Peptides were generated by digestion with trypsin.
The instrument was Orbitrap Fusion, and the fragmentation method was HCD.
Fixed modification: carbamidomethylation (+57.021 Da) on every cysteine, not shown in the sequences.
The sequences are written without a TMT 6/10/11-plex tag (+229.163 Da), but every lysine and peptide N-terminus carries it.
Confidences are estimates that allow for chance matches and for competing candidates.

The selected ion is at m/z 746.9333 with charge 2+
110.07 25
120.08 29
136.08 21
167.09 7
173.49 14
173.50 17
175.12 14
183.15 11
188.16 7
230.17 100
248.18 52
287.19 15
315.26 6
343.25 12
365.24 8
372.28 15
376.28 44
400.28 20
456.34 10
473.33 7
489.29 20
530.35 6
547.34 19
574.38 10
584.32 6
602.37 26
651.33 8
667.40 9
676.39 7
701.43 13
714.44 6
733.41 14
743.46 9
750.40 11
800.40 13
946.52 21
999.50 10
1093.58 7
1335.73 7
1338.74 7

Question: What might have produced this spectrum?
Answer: GIFPVVCKD
Probability: 99%

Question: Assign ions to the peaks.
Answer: tag ion (230.17); imm F (120.08); y6 (946.52); b2 (400.28); b3 (547.34); a2 (372.28); b1 (287.19); y4 (750.40); b5 (743.46); y3 (651.33); y7 (1093.58)

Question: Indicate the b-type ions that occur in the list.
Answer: b1, b2, b3 and b5.

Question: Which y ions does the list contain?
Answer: y3, y4, y6 and y7.